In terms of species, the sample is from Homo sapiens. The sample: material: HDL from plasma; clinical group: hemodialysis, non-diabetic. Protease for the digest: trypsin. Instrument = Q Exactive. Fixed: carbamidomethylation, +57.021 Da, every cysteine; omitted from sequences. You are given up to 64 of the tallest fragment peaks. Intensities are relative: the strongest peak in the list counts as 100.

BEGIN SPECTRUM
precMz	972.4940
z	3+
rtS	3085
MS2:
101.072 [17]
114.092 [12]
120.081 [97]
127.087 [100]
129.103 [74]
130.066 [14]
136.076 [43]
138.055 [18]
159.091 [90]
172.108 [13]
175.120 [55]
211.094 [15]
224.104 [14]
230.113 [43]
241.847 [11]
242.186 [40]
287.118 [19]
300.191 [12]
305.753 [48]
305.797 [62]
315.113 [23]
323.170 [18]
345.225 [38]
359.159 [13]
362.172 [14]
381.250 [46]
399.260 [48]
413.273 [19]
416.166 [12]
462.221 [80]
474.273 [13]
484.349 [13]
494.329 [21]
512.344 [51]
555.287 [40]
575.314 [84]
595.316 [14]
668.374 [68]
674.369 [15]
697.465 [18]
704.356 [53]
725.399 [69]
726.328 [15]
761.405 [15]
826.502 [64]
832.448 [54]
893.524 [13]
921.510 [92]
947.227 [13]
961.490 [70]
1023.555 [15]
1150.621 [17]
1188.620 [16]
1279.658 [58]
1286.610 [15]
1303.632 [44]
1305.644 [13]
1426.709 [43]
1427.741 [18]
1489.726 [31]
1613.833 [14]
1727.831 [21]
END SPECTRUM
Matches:
1. (fo)-LREQLGPVTQEFWDNLEKETEGLR (leaning, 70%)
Neutral mass: 2914.460 Da
Assignments:
  120.08 imm. F
  921.51 b8
  159.09 imm. W
  575.31 y5
  961.49 y8
  725.40 b6
  668.37 b5
  1279.66 b11
  175.12 y1
  832.45 y7
  704.36 y6
  1303.63 y11
  1426.71 b12
  230.11 int TQ
  555.29 b4
  345.23 y3
  1489.73 y12
  1727.83 b14
  1150.62 b10
  101.07 imm. Q
  1188.62 y10
  1286.61 y11-NH3
  1305.64 b22-H2O++
  893.52 a8
  474.27 y4
  114.09 a1